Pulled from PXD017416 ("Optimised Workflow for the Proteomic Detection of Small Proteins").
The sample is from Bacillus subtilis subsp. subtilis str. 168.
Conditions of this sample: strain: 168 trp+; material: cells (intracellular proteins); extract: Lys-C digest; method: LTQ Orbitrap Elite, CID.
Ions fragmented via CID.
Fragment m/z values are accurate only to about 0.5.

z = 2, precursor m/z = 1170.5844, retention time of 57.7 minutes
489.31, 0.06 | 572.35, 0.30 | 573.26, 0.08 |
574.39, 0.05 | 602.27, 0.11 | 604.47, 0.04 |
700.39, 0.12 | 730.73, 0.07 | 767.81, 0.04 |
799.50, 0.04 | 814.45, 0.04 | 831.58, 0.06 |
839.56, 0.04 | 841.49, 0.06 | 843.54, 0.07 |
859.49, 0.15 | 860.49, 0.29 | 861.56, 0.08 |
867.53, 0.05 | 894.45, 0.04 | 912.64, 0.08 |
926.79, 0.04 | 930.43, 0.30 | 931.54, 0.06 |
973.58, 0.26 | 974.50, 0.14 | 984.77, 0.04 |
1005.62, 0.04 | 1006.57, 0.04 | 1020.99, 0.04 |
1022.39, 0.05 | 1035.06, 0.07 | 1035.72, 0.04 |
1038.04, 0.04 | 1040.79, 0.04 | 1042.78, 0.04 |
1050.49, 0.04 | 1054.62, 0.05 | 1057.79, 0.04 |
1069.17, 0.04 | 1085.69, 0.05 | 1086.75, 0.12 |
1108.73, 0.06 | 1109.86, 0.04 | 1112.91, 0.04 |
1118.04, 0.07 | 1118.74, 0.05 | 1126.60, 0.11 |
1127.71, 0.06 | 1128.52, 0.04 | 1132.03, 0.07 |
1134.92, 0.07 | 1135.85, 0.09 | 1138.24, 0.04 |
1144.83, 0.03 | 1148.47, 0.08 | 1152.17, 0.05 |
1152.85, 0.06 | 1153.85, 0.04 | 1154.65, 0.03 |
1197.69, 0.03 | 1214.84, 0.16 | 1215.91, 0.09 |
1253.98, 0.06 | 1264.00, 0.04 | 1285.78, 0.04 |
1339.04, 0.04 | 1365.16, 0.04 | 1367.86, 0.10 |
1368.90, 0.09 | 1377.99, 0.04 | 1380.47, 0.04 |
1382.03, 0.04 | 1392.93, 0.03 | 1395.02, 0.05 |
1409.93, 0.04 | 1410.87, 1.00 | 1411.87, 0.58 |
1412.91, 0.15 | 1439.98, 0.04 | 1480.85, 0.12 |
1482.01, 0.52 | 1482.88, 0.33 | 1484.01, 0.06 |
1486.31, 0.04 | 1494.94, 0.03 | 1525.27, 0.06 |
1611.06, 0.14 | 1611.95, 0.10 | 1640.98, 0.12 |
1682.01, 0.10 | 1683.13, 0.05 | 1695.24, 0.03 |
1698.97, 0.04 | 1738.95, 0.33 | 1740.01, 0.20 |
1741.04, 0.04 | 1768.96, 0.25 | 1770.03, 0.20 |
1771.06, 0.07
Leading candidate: unknown
Measured neutral mass: 2339.154 Da